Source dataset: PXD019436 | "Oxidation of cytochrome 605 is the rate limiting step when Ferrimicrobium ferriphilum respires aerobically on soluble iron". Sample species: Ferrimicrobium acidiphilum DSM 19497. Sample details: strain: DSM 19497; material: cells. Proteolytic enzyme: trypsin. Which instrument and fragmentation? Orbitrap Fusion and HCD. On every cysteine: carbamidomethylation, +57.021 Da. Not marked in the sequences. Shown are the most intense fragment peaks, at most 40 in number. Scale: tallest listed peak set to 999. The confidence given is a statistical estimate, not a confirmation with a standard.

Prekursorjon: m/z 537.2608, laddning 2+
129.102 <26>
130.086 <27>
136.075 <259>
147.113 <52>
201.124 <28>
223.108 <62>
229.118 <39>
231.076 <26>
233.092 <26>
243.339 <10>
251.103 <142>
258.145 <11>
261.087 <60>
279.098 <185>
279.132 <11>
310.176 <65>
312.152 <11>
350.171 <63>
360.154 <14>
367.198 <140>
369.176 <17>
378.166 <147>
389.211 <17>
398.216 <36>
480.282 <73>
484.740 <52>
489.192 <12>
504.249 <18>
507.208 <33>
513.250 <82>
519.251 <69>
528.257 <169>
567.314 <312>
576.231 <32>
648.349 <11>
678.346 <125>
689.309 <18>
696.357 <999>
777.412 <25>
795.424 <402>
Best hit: [Formyl]-SYVESIGYK
Certainty: moderate, 75%
Lower-ranked matches: another sequence or form (very low, 25%)
Neutral mass: 1072.507 Da
Annotation:
ion	m/z
y1-H2O	129.10
y1-NH3	130.09
imm Y	136.08
y1	147.11
internal SI	201.12
internal VE	229.12
a2	251.10
internal SIG	258.15
b2-H2O	261.09
b2	279.10
y2	310.18
a3	350.17
b3-H2O	360.15
y3	367.20
b3	378.17
y7-H2O^2+	389.21
y7^2+	398.22
y4	480.28
b4	507.21
prec-H2O^2+	528.26
y5	567.31
b5-H2O	576.23
y6-H2O	678.35
b6-H2O	689.31
y6	696.36
y7-H2O	777.41
y7	795.42